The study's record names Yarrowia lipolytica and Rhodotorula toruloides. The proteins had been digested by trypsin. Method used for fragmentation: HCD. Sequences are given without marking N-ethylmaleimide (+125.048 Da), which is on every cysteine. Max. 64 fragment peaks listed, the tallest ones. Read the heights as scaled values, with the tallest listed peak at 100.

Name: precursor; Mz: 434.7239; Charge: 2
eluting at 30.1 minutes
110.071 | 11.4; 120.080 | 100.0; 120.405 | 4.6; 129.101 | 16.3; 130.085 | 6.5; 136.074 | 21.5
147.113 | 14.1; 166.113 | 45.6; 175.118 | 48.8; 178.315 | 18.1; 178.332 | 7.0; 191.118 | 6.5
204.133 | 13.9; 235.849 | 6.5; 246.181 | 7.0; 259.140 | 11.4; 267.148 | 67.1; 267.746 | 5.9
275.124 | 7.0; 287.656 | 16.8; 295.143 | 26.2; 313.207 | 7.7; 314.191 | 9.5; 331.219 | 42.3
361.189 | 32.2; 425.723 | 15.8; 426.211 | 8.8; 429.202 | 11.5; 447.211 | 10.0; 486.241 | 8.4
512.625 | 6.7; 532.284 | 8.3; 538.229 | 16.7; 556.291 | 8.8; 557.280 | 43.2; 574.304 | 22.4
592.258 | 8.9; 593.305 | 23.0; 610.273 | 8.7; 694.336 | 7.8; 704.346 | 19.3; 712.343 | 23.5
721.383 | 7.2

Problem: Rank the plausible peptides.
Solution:
#1 FFAGDRR: good

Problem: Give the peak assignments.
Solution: 120.080 = Imm-F | 175.118 = y1 | 267.148 = a2 | 287.656 = y5++ | 295.143 = b2 | 313.207 = y2-H2O | 314.191 = y2-NH3 | 331.219 = y2 | 361.189 = y6++ | 425.723 = precursor-H2O++ | 426.211 = precursor-NH3++ | 486.241 = y4-NH3 | 538.229 = b5 | 556.291 = y5-H2O | 557.280 = y5-NH3 | 574.304 = y5 | 694.336 = b6 | 704.346 = y6-NH3

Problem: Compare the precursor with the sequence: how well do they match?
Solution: Error -2.2 ppm vs. calculated m/z 434.7248.

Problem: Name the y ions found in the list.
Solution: y1, y2, y5 and y6.

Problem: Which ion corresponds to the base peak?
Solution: m/z 120.080 is due to Imm-F, that is, the immonium ion of phenylalanine.